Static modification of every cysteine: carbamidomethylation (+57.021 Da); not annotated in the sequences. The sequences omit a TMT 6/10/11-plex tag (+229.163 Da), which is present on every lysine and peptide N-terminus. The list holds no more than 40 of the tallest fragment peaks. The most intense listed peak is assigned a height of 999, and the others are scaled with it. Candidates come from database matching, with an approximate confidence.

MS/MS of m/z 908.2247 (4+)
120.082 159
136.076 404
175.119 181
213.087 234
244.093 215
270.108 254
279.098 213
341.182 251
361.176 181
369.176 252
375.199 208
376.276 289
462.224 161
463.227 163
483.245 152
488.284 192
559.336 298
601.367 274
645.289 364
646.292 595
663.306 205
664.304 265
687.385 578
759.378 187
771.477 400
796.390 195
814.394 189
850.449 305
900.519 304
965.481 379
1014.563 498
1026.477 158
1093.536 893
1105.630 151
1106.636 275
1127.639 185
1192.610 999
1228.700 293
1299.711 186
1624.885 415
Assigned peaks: 175.119: y1, 375.199: y3, 488.284: y4, 601.367: y5, 771.477: y7, 900.519: y8, 1014.563: y9, 1127.639: y10, 1228.700: y11, 1299.711: y12, 1624.885: y15, 559.336: b3, 687.385: b4, 850.449: b5, 965.481: b6, 1093.536: b7, 1192.610: b8, 213.087: int. PD, 244.093: int. DQ, 270.108: int. PDG, 279.098: int. YD, 369.176: int. VPDG, 136.076: immonium Y
Call: SLEQYDQVPDGVSGTSLPDLATLNEGILLAER (prob. 99%)
Chemical formula: C155[13C]4H258N39[15N]O56
Calculated monoisotopic mass: 3628.8675 Da
Bonds covered: 17 of 31
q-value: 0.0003
Neutral mass: 3628.870 Da
Residues whose order the peaks leave open: S1-E3, P9-L17, P18-L20, G26-I27, A30-E31

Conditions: The specimen is from Rattus norvegicus. Sample conditions: material: adenohypophysis; multiplexed conditions: negative control and GnRH (gonadorelin) treated. Proteolytic enzyme: trypsin. The instrument in this experiment was Q Exactive HF; ions were fragmented by HCD.